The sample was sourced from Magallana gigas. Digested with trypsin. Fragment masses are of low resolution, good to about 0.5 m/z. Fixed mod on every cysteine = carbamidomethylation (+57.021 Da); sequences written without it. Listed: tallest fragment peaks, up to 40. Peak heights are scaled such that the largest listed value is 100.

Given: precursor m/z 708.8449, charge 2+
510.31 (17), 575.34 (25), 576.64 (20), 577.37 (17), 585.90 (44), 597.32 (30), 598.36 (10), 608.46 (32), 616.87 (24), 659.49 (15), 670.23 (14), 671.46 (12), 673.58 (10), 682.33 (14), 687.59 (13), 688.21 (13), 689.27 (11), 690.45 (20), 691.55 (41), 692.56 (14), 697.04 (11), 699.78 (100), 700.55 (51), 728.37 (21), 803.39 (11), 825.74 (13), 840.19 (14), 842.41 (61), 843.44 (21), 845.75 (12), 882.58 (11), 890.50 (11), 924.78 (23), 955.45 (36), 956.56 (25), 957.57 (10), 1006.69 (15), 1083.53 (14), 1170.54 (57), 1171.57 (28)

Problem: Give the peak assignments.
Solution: 510.31 [y4], 597.32 [y5], 728.37 [y6], 842.41 [y7], 955.45 [y8], 1083.53 [y9], 1170.54 [y10], 585.90 [y10++], 659.49 [y11++], 575.34 [b5], 803.39 [b7-NH3], 890.50 [b8-NH3], 699.78 [precursor-H2O++], 598.36 [y5 13C], 843.44 [y7 13C], 956.56 [y8 13C], 1171.57 [y10 13C]

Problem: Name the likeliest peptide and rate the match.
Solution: VFSQLNMSDFTK, probability 99%

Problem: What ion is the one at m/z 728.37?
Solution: m/z 728.37 corresponds to y6, i.e. the last 6 residues (MSDFTK), charge 1+.

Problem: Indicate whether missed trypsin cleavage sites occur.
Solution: No missed sites.

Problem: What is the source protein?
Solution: DUF1446 domain-containing protein (A0A8W8LBU8), residues 391 to 402.

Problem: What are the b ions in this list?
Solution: b5.